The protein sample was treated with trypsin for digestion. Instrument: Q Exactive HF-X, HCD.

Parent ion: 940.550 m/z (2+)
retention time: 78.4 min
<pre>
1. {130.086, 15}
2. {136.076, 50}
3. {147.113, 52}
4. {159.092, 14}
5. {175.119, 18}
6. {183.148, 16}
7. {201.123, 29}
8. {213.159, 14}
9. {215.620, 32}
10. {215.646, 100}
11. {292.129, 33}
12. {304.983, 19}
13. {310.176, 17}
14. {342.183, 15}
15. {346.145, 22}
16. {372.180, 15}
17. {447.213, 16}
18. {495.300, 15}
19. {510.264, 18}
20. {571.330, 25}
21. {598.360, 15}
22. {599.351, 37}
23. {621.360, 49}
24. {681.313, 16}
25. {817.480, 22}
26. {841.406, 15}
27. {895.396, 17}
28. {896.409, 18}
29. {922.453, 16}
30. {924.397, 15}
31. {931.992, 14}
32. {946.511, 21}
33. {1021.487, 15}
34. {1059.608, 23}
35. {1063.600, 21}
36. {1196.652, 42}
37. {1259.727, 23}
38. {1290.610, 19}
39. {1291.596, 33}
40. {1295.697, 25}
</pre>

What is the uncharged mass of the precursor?
A neutral mass of 1879.085 Da follows from (m/z − 1.00728) × 2.

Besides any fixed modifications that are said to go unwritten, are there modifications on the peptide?
Negative.

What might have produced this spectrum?
LVGTTIVHLEPVPLTYK
Estimated confidence: firm, 99%

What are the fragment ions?
- 130.086: y1-NH3
- 136.076: immonium Y
- 147.113: y1
- 213.159: b2
- 310.176: y2
- 621.360: y5
- 817.480: y7
- 946.511: y8
- 1059.608: y9
- 1063.600: b10
- 1196.652: y10
- 1259.727: b12

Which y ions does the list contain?
y1, y2, y5, y7, y8, y9 and y10.